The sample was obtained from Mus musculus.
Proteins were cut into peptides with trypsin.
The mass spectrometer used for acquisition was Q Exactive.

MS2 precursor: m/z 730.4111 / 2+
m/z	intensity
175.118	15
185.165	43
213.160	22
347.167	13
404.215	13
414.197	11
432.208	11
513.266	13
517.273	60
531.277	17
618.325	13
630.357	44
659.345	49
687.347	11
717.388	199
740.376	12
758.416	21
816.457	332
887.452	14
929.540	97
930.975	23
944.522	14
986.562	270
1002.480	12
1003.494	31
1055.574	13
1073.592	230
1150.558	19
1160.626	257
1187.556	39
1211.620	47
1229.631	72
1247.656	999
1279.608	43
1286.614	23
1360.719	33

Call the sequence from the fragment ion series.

Precursor m/z = 730.4111, charge = 2+, neutral mass = 1458.808 Da.

y ions in order from the C-terminus, measured from water plus a proton (19.018):
y1 175.118: +156.100 = R
y3 347.167: +172.049 = maybe D + G; order not shown
y5 517.273: +170.106 = maybe A + V, or G + L/I; order not shown
y6 630.357: +113.084 = L/I
y7 717.388: +87.031 = S
y8 816.457: +99.069 = V
y9 929.540: +113.083 = L/I
y10 986.562: +57.022 = G
y11 1073.592: +87.030 = S
y12 1160.626: +87.034 = S
y13 1247.656: +87.030 = S
Spacing between the final y ion and MH+: 212.16 = maybe L/I + V; order not shown

The b series is read from the N-terminus and starts from a proton (1.007):
b2 213.160: +212.153 = maybe L/I + V; order not shown
b ion 531.277: +318.117 = an unassigned stretch

Reading, N- to C-terminus: <gap 212.153>SSSGLVSL<gap 170.106><gap 172.049>R (unresolved stretches are given as masses). I and L are not distinguished.

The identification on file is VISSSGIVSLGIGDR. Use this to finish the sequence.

- VI: calculated 212.152, observed 212.153
- GI: calculated 170.106, observed 170.106
- GD: calculated 172.048, observed 172.049
Total: 1458.804 Da calculated, 1458.808 Da from the precursor.

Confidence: 0.99
Peak identities:
y1	175.118
a2	185.165
b2	213.160
y3	347.167
b6-H2O	513.266
y5	517.273
b6	531.277
y6	630.357
y7	717.388
y8	816.457
y9	929.540
y10	986.562
y11-H2O	1055.574
y11	1073.592
y12	1160.626
y13	1247.656